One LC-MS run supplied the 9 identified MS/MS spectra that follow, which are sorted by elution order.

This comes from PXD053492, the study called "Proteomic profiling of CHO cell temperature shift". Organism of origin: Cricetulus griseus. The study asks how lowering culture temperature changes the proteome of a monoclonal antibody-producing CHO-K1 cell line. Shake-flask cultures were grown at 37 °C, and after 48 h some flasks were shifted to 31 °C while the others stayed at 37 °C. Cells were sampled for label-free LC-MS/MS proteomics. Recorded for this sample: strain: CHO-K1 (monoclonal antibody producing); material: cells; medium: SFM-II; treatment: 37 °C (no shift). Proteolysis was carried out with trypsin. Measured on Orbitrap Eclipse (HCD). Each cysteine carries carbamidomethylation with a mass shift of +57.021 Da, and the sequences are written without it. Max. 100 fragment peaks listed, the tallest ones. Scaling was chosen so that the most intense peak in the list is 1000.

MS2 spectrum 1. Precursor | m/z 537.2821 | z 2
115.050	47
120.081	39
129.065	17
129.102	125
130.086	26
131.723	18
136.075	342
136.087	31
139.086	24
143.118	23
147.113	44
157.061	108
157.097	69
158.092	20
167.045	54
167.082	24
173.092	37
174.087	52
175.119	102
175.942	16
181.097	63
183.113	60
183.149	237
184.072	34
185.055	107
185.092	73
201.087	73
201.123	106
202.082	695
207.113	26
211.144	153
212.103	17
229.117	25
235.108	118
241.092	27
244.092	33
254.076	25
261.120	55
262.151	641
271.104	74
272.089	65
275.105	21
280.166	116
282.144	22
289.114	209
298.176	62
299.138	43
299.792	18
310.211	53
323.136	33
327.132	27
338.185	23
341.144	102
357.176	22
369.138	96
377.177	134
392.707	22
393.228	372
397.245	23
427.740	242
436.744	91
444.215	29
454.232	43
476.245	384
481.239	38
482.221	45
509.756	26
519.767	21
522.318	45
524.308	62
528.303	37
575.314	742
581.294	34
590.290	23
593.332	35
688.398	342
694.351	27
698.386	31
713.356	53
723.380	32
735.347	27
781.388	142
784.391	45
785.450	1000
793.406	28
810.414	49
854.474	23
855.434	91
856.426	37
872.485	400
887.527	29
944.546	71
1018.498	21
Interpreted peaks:
ion	m/z
y1	175.119
y2	262.151
y3	377.177
y4	476.245
y5	575.314
y6	688.398
y7	785.450
y7^2+	393.228
y8	872.485
y8^2+	436.744
b2	202.082
b3	289.114
y1-17	158.092
y8-18	854.474
y8-18^2+	427.740
b2-18	184.072
b2-17	185.055
b3-18	271.104
b3-17	272.089
b4-17	369.138
b5-18	481.239
b5-17	482.221
b6-17	581.294
a2	174.087
a3	261.120
internal SP-28	157.097
internal SP-18	167.082
internal PI-28	183.149
internal SP	185.092
internal PI	211.144
internal SPI-18	280.166
internal SPI	298.176
internal PIV	310.211
internal SPIV	397.245
internal PIVVD	524.308
Sequence: SNSPIVVDSR (confidence 99%)
Mods: none

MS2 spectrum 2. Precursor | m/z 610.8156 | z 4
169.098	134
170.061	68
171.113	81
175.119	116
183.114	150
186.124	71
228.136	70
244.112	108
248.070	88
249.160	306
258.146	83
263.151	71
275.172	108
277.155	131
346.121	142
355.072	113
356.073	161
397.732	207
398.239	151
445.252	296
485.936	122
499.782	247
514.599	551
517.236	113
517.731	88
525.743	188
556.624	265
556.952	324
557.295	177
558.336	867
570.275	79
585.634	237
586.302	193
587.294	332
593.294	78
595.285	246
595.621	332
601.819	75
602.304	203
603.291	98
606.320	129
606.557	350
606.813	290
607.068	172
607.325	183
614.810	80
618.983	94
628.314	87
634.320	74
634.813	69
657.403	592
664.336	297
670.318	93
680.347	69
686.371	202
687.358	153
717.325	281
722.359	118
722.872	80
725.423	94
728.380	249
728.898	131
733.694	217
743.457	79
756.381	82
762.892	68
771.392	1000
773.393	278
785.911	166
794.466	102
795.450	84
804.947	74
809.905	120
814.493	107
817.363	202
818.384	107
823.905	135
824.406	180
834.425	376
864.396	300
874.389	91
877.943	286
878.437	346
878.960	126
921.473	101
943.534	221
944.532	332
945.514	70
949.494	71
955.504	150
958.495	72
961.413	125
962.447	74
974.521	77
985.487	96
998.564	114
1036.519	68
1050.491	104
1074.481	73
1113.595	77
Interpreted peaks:
ion	m/z
y1	175.119
y4	445.252
y5	558.336
y6	657.403
y7	794.466
y7^2+	397.732
y9	998.564
y9^2+	499.782
y10	1113.595
y13^2+	728.380
y13^3+	485.936
y14^2+	785.911
y15^2+	834.425
y15^3+	556.624
y16^2+	877.943
y16^3+	585.634
y19^3+	680.347
y20^3+	733.694
y21^3+	771.392
b5	587.294
b6	686.371
b7	773.393
b9	985.487
b10^2+	557.295
b11^2+	614.810
b12^2+	664.336
b15^2+	823.905
b16^3+	595.285
b17^3+	628.314
b5-17	570.275
b7-17	756.381
parent-18^4+	606.320
parent-17^4+	606.557
internal AV	171.113
internal IN	228.136
internal AVS	258.146
internal CNA	346.121
b16^3+ isotope	595.621
parent-17^4+ isotope	606.813
parent-17^4+ 2nd isotope	607.068
b15^2+ isotope	824.406
y16^2+ isotope	878.437
Sequence: KICNAVSPDKDVDGFHVINVGR (confidence 99%)
Mods: only the fixed ones

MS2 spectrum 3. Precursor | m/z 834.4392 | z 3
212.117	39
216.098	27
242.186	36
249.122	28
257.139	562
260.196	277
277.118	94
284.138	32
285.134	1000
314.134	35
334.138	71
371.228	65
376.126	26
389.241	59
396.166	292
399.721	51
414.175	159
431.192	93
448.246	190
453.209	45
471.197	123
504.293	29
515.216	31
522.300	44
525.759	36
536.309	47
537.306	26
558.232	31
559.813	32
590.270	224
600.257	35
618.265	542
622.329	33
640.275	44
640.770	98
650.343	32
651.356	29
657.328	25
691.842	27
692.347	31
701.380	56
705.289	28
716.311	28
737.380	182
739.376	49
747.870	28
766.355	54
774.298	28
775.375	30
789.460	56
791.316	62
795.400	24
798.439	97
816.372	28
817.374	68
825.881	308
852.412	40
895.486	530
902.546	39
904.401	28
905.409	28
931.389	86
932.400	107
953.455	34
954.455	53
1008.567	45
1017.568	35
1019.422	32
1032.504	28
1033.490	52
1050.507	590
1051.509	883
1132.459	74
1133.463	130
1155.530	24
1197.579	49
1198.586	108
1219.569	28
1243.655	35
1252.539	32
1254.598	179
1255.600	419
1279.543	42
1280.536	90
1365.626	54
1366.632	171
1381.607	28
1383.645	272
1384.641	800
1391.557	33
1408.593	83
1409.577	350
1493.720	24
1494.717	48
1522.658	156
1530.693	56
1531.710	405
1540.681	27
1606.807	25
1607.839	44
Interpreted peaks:
ion	m/z
y7	701.380
y8	798.439
y8^2+	399.721
y9	895.486
y9^2+	448.246
y10	1008.567
y13^2+	692.347
b5	522.300
b8	789.460
b9	902.546
b10	1017.568
b11^2+	559.813
b14	1493.720
b15	1606.807
b5-18	504.293
b15-17^2+	795.400
Sequence: LIHSAPGLLDTCSQLPPPSAVAEK (confidence 90%)
Mods: only the fixed ones
Likely also present: HFEGFPTDSNFELK [z=2] - y2 260.196, b2 285.134, y3 389.241, b3 414.175, b4 471.197, y4 536.309, b5 618.265, y6 737.380, y7 852.412, b8 931.389, y8 953.455, y9 1050.507, b10 1132.459, y10 1197.579, y11 1254.598, y12 1383.645

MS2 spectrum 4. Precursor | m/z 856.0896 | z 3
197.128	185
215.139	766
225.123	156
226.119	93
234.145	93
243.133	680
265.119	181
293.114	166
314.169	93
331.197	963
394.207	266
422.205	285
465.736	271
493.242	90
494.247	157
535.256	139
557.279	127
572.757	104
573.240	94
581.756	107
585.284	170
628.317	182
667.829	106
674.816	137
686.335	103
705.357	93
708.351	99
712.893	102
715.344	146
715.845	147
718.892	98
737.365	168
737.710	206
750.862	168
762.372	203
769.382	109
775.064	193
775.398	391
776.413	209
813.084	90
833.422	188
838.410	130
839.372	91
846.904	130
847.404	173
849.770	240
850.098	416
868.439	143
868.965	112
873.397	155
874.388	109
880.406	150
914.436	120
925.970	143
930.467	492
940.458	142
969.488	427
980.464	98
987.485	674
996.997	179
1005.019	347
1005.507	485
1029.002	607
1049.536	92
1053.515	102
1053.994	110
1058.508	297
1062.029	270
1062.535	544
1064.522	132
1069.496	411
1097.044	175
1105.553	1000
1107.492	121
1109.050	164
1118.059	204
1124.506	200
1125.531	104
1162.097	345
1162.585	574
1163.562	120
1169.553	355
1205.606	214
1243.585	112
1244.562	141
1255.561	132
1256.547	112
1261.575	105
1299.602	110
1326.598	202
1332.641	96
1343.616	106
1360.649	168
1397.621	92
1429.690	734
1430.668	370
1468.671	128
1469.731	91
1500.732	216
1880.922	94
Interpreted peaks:
ion	m/z
y7	914.436
y8^2+	493.242
y10	1169.553
y10^2+	585.284
y11	1332.641
y12	1429.690
y12^2+	715.344
y13	1500.732
y13^2+	750.862
y15^2+	880.406
y17^2+	980.464
y18^2+	1029.002
y19^2+	1064.522
y21^2+	1162.585
y20-17^2+	1105.553
b5-17	422.205
parent-18^3+	850.098
y12^2+ isotope	715.845
Sequence: QGGPVAPSICVAPYPSAHSLESWR (confidence 90%)
Mods: only the fixed ones
Likely also present: QYLVFHDGDSVVFAGPAGNSVETR [z=3] - y7 762.372, y10 987.485, b11 1261.575, b12 1360.649

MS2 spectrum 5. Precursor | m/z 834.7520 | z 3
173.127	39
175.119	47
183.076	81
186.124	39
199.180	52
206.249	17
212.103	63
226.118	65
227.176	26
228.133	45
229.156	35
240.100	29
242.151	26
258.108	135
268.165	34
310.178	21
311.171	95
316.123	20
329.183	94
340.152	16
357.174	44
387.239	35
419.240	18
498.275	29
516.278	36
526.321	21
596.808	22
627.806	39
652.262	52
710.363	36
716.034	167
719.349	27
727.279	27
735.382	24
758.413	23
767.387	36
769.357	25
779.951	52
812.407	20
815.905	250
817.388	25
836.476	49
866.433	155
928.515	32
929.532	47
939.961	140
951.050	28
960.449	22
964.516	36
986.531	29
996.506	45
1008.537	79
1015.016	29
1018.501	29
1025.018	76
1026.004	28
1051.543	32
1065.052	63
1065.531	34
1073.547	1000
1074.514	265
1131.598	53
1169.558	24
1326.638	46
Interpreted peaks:
ion	m/z
y1	175.119
y7	964.516
y9^2+	596.808
y12^2+	767.387
y13^2+	815.905
y14^2+	866.433
y15^2+	939.961
y16^2+	996.506
y17^2+	1025.018
y18^2+	1073.547
b3	258.108
b4	357.174
y18-17^2+	1065.052
b2-18	183.076
b3-18	240.100
a4	329.183
internal AGV	228.133
internal PGL	268.165
internal GVPG	311.171
internal RVY	419.240
internal PGLFT	516.278
Sequence: EAGVPGLFTPPEDLDRVYELER (confidence 99%)
Mods: none

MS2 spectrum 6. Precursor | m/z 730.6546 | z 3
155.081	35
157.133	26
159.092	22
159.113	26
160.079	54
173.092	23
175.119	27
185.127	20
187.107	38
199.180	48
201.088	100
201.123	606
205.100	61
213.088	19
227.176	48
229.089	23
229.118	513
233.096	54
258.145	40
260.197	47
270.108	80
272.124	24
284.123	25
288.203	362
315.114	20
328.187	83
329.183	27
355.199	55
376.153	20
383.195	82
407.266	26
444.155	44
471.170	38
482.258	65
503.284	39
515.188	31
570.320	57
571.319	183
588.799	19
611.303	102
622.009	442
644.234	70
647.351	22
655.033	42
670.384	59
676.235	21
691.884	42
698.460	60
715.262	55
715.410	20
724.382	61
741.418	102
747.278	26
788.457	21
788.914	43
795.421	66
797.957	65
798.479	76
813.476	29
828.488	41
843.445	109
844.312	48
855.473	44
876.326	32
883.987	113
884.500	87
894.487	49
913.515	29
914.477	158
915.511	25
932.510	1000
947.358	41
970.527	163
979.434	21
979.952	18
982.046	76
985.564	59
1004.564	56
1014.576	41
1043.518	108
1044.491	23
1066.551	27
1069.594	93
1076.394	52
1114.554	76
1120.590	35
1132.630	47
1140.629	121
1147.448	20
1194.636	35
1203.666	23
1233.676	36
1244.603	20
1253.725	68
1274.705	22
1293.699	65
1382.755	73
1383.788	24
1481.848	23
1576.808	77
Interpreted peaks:
ion	m/z
y2	260.197
y3	407.266
y4	570.320
y6	843.445
y7	914.477
y8	1043.518
y9	1114.554
y17^2+	979.434
b2	233.096
b6	676.235
b7	747.278
b8	876.326
b9	947.358
b10	1076.394
b11	1147.448
a2	205.100
Sequence: MTPGCEAEAEAEAICYFIK (confidence 90%)
Mods: only the fixed ones

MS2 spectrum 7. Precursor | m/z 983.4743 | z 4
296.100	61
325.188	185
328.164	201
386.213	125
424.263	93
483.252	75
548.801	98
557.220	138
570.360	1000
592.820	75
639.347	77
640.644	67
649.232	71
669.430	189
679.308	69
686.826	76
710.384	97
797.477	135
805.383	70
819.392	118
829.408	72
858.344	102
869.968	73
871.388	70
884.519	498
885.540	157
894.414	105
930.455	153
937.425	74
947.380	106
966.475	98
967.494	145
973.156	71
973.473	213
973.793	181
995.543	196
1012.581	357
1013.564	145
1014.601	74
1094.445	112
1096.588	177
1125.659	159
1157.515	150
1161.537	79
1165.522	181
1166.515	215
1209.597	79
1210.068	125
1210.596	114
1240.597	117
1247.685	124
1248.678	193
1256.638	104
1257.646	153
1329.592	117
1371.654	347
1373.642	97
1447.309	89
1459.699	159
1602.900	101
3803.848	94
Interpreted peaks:
ion	m/z
y5	570.360
y6	669.430
y7	797.477
y8	884.519
y9	1012.581
y10	1125.659
b3	386.213
b6	710.384
b9	1096.588
b9^2+	548.801
b10	1256.638
b11	1371.654
b20^2+	1165.522
y9-17	995.543
b8-17	966.475
b8-18^2+	483.252
b23-17^2+	1329.592
internal PVQ	325.188
b10 isotope	1257.646
Sequence: QTRPVQSWLCDPDAMEQGETPFTMLQSQVPNIVK (confidence 90%)
Mods: only the fixed ones

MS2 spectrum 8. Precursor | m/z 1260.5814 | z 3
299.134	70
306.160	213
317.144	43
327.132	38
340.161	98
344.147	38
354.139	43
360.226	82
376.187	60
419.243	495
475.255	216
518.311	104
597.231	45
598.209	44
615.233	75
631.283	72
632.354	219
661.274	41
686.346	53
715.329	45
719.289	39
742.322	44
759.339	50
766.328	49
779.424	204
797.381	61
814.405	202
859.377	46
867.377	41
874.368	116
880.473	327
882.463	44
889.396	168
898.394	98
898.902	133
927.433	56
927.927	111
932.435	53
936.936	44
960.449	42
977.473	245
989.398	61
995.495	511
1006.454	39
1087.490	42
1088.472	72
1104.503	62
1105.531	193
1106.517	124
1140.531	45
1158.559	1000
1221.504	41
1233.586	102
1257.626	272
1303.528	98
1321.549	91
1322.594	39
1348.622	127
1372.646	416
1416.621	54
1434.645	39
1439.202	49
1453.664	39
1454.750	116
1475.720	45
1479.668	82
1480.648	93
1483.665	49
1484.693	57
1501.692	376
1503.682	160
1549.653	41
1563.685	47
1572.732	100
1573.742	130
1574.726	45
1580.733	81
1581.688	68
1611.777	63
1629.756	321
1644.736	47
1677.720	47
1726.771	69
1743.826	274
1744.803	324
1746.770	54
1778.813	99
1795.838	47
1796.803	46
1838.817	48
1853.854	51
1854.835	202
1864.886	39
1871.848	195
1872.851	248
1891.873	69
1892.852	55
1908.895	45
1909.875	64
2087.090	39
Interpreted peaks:
ion	m/z
y2	306.160
y3	419.243
y4	518.311
y5	632.354
y6	779.424
y7	880.473
y8	995.495
y9	1158.559
y10	1257.626
y11	1372.646
y12	1501.692
y13	1572.732
y14	1629.756
y16	1871.848
y25^2+	1483.665
b3	360.226
b4	475.255
b6	686.346
b7	814.405
b8	977.473
b9	1105.531
b10	1233.586
b11	1348.622
b12	1479.668
b16	1908.895
y15-17	1726.771
y16-18	1853.854
y16-17	1854.835
y16-18^2+	927.433
y16-17^2+	927.927
y28-17^2+	1644.736
b7-17	797.381
b8-17	960.449
b13-17	1563.685
b14-17	1677.720
b16-17	1891.873
internal TNT-18	299.134
internal TNT	317.144
internal DPN	327.132
internal PNQ	340.161
internal EDV	344.147
internal FLD	376.187
internal PNQYQ	631.283
internal PNQYQQ	759.339
y13 isotope	1573.742
y16 isotope	1872.851
Sequence: VFLDPNQYQQDMTNTIQNGAEDVYDTFNVIMR (confidence 99%)
Mods: none

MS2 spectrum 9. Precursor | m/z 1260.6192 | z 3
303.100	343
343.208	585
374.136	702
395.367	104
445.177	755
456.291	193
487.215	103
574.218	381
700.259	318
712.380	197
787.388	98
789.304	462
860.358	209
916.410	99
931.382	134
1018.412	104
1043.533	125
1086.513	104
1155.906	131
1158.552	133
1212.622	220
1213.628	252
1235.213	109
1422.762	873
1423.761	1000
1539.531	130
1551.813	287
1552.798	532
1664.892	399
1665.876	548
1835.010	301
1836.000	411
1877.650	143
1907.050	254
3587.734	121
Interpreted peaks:
ion	m/z
y3	343.208
y4	456.291
y11	1212.622
y13	1422.762
y14	1551.813
y15	1664.892
y17	1835.010
b2	303.100
b3	374.136
b4	445.177
b5	574.218
b8	789.304
b9	860.358
b10	931.382
b11	1018.412
b7-18	700.259
b36-18	3587.734
y11 isotope	1213.628
y13 isotope	1423.761
y17 isotope	1836.000
Sequence: (+42.01)-MEAAESGAAASSEEVLAEVAGILEPIGLQEEAELPAR (confidence 90%)
Mods: acetylation on the N-terminus